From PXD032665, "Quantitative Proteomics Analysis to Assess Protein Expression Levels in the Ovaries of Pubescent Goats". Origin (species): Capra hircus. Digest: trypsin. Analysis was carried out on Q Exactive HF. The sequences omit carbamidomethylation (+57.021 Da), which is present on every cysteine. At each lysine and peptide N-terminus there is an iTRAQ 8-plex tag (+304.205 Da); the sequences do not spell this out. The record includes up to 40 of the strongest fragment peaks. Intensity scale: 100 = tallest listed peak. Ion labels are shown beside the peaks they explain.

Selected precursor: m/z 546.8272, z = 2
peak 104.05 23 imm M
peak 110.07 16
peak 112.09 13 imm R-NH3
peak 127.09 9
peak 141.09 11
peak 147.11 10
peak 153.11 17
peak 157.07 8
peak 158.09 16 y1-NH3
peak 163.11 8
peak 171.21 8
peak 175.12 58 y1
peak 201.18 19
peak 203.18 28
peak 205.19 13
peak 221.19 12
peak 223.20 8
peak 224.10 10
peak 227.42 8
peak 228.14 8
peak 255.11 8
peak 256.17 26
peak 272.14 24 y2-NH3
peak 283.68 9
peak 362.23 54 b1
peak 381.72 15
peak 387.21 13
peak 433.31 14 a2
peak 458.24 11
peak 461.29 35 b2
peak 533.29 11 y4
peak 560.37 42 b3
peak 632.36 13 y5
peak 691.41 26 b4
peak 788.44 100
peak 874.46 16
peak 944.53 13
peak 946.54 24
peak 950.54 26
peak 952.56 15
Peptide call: GVVMLNR (high, 90%)
Formula: C40[13C]7H85N14[15N]O12S; Monoisotopic mass: 1091.6428 Da; Error: -2.7 ppm; Explained intensity: 41%; Protein match: Tyrosine-protein phosphatase non-receptor type (PTPN1, A0A8C2NN61); Taxon: Capra hircus; Precursor neutral mass: 1091.640 Da